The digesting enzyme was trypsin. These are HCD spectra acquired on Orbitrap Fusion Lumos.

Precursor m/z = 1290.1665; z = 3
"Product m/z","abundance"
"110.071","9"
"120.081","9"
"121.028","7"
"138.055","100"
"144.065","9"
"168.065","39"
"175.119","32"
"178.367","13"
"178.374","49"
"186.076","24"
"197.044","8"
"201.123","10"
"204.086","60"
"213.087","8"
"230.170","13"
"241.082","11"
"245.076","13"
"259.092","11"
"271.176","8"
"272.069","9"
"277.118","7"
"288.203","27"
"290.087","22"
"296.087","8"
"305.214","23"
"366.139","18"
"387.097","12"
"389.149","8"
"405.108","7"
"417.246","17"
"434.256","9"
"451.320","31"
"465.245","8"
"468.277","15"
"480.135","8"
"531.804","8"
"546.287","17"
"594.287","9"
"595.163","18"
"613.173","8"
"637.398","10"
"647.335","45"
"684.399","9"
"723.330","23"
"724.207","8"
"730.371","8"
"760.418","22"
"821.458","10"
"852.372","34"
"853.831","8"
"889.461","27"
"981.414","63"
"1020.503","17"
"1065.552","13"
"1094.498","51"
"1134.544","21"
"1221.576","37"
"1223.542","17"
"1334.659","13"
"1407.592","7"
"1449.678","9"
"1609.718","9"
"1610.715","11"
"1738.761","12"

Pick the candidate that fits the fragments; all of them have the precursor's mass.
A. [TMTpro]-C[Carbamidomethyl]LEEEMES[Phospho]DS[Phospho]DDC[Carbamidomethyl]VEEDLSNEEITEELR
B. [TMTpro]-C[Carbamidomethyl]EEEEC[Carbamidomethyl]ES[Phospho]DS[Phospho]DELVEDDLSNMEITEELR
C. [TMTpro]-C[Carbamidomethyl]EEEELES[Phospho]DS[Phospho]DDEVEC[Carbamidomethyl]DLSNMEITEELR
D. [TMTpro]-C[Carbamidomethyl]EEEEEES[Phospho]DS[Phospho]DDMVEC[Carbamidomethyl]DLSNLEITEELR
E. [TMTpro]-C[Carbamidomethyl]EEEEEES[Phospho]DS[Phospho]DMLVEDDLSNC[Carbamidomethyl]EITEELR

[TMTpro]-C[Carbamidomethyl]EEEELES[Phospho]DS[Phospho]DDEVEC[Carbamidomethyl]DLSNMEITEELR, option C.

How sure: firm, 99%
Fragment ions: b5 (981.414); b6 (1094.498); y5 (647.335); y10 (1221.576); b4 (852.372); y1 (175.119); y7 (889.461); y2 (288.203); whole tag (305.214); b3 (723.330); y6 (760.418); y9 (1134.544); b7 (1223.542); y8 (1020.503); y4 (546.287); y3 (417.246); y11 (1334.659); int DE (245.076); y14 (1738.761); int EC[Carbamidomethyl]D-H2O (387.097); int EE-H2O (241.082); y13 iso1 (1610.715); int EE (259.092); int LS (201.123); b2 (594.287); y13 (1609.718); y12 (1449.678); y2-NH3 (271.176); b1 (465.245); int VEC[Carbamidomethyl] (389.149); b9-H3PO4 (1407.592); int EC[Carbamidomethyl]D (405.108)